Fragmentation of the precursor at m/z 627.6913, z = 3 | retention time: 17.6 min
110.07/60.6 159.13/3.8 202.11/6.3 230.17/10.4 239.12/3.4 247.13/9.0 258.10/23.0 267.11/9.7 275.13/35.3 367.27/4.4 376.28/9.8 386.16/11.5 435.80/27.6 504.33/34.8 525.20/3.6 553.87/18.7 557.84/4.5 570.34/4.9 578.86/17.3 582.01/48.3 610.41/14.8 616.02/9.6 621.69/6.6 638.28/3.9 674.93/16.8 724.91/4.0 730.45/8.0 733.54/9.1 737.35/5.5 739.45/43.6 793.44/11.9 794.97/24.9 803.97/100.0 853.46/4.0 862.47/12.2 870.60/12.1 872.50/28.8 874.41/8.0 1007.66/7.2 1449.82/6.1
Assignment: HHEEEIVHHK(tmt)K(tmt) - confident
Mods: a TMT 6/10/11-plex tag on K10 and a TMT 6/10/11-plex tag on K11
Calculated monoisotopic mass: 1880.0423 Da
Intensity explained: 82%
Backbone bonds with an ion: 10 of 10
Source protein: ATPase inhibitor, mitochondrial (ATP5IF1, Q9UII2)
Organism: Homo sapiens
Residues the ladder does not order: none
Annotation: 376.28 = y1 +K(tmt), 733.54 = y2 +K(tmt), 367.27 = y2²⁺, 870.60 = y3 +H, 435.80 = y3²⁺, 1007.66 = y4 +H, 504.33 = y4²⁺, 553.87 = y5²⁺ +V, 610.41 = y6²⁺ +I, 674.93 = y7²⁺ +E, 739.45 = y8²⁺ +E, 803.97 = y9²⁺ +E, 872.50 = y10²⁺ +H, 582.01 = y10³⁺, 275.13 = b2 +HH, 267.11 = b4²⁺ +EE, 874.41 = b7 +EIV, 730.45 = y8-H2O²⁺, 794.97 = y9-H2O²⁺, 386.16 = b3-H2O, 247.13 = a2, 621.69 = precursor-H2O³⁺, 525.20 = internal HEEE, 110.07 = H immonium, 230.17 = tag ion

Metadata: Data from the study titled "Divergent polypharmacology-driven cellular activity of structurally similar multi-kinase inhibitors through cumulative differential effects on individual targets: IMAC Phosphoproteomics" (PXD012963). The sample derives from Homo sapiens. Sample conditions: strain: NCI-H1155; material: cells; health: lung cancer cell line; dose: 1 µM; time: 3 h; extract: IMAC phosphopeptide enrichment; tmt channels: DMSO vehicle, foretinib, cabozantinib (duplicates each). The enzyme used for digestion was trypsin. The instrument used was Q Exactive.